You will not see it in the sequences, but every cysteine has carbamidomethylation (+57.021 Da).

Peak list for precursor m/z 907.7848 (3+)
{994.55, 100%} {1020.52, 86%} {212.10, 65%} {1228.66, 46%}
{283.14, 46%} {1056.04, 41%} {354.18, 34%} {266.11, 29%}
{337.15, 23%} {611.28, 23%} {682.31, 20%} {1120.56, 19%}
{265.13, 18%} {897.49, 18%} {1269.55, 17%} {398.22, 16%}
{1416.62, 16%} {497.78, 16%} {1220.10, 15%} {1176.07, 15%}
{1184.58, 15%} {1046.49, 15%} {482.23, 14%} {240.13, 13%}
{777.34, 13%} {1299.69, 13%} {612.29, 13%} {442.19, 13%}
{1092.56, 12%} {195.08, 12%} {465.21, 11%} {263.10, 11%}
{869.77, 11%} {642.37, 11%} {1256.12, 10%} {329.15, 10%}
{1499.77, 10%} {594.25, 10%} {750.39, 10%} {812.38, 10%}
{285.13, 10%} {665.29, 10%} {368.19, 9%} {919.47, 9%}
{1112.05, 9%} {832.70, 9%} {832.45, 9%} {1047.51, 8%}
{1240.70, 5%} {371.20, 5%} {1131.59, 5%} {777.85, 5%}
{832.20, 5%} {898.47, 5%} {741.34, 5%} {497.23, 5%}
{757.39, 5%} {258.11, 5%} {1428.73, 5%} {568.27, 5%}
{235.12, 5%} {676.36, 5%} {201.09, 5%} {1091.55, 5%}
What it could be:
  NPAAQEAPSEQVAEAPHPPGTPAWLR | almost certain
PTMs: none; Chemical formula: C120H181N35O38; Precursor error: +0.7 ppm; Intensity explained: 80%; Bonds covered: 15 of 25; Source protein: Non-ribosomal peptide synthase (MXAN_4414, Q1D438); Position in protein: 583-608; Precursor neutral mass: 2720.333 Da
Assigned peaks:
m/z 994.55: y9
m/z 1020.52: y19 2+
m/z 212.10: b2
m/z 1228.66: y11
m/z 283.14: b3
m/z 1056.04: y20 2+
m/z 354.18: b4
m/z 266.11: b3-NH3
m/z 337.15: b4-NH3
m/z 611.28: b6
m/z 682.31: b7
m/z 1120.56: y21 2+
m/z 265.13: b3-H2O
m/z 897.49: y8
m/z 497.78: y9 2+
m/z 1220.10: y23 2+
m/z 1176.07: y22-NH3 2+
m/z 1184.58: y22 2+
m/z 482.23: b5
m/z 240.13: PAA internal
m/z 1299.69: y12
m/z 442.19: PSEQ internal
m/z 195.08: b2-NH3
m/z 465.21: b5-NH3
m/z 869.77: y25 3+
m/z 642.37: y5
m/z 329.15: AQE internal
m/z 1499.77: y14
m/z 594.25: b6-NH3
m/z 750.39: y14 2+
m/z 665.29: b7-NH3
m/z 368.19: PAAQ internal
m/z 919.47: y17-H2O 2+
m/z 1112.05: y21-NH3 2+
m/z 1047.51: y20-NH3 2+
m/z 1131.59: y10
m/z 497.23: PAAQE internal
m/z 258.11: QE internal
m/z 1428.73: y13
m/z 568.27: PAAQEA internal
m/z 235.12: PH internal
m/z 201.09: EA internal

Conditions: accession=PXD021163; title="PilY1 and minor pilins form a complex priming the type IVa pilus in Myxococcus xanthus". Source species: Myxococcus xanthus DK 1622. Conditions of this sample: strain: DK1622 derivative. The enzyme used for digestion was trypsin. MS/MS acquired on Q Exactive.